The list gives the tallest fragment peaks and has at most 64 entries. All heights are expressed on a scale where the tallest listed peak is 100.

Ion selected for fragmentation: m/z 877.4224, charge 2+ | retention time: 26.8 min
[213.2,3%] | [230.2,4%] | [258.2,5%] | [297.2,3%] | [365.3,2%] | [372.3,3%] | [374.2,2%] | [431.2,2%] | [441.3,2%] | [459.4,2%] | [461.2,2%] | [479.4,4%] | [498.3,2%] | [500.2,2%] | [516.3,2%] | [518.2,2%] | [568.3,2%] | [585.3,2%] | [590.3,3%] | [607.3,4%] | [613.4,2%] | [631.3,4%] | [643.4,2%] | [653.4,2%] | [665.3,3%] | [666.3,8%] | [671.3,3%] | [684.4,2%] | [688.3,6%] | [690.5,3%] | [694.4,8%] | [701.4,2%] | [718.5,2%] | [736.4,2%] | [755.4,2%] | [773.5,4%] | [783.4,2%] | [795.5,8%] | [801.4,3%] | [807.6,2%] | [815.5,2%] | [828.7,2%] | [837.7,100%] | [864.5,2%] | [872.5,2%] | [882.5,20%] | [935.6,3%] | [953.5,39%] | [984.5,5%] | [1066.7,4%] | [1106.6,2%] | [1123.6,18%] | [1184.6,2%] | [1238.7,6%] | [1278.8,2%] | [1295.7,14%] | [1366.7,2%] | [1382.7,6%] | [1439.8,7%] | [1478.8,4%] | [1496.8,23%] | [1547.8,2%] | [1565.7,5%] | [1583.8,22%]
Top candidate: (cam)-ISGGSGDGIASTSQNFAK (60%)
Matched peaks: 953.5 y9; 1496.8 y16; 1583.8 y17; 882.5 y8; 1123.6 y11; 1295.7 y13; 795.5 y7; 694.4 y6; 1439.8 y15; 1382.7 y14; 1238.7 y12; 688.3 b8; 1565.7 y17-18; 258.2 b2; 479.4 y4; 1066.7 y10; 1478.8 y16-18; 631.3 b7; 230.2 a2; 773.5 a9; 607.3 y5; 297.2 b3-18; 372.3 b4; 935.6 y9-18; 801.4 b9; 671.3 b8-17; 590.3 y5-17; 613.4 b7-18; 516.3 b6; 459.4 b5; 441.3 b5-18; 1278.8 y13-17; 872.5 b10; 365.3 y3; 783.4 b9-18; 498.3 b6-18

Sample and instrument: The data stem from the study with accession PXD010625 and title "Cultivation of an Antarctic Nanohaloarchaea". Cell pellet bead-beaten in RIPA buffer; proteins separated on 3-8% Tris-acetate gel, silver-stained, sliced by size range, reduced, alkylated, trypsin-digested in gel; nanoLC-MS/MS on Orbitrap Fusion Lumos. Conditions of this sample: run type: fraction series; organism: Candidatus Nanohaloarchaeum antarcticus with Halorubrum lacusprofundi (enrichment co-culture); material: cells (whole cell protein extract); extract: SDS-PAGE gel slice, in-gel trypsin digest; fraction: gel slice 95-175 kDa. Digest: trypsin. The measurements were made on Orbitrap Fusion Lumos. Expect fragment mass errors of up to 0.5 m/z.